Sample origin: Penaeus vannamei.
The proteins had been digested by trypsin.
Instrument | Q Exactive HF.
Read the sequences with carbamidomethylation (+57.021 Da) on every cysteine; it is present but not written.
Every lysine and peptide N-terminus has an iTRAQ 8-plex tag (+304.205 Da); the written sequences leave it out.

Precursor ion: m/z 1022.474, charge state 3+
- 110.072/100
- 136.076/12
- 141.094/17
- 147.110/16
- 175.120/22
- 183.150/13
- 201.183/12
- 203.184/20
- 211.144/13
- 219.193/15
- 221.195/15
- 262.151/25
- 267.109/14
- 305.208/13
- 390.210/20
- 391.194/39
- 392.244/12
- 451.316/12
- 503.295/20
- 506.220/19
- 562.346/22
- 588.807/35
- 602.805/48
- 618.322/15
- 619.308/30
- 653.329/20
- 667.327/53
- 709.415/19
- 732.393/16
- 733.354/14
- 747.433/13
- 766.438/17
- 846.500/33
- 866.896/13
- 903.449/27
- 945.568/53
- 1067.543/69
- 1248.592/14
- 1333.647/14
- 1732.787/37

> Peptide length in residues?
Peptide length = 25 residues.

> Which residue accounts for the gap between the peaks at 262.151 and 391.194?
A difference of 129.043 is observed; it matches glutamate (E), residue mass 129.043.

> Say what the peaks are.
  110.072 immonium H
  1067.543 b7
  667.327 b9^2
  602.805 b8^2
  391.194 y3
  1732.787 y16
  619.308 y5
  262.151 y2
  562.346 b3
  175.120 y1
  709.415 b4
  506.220 y4
  766.438 b5
  732.393 y6
  267.109 int HE
  1333.647 b9
  1248.592 y10
  866.896 y16^2
  392.244 b1

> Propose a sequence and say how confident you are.
SGLFGWDHEPSGGADENCLILDESR (confidence 99%)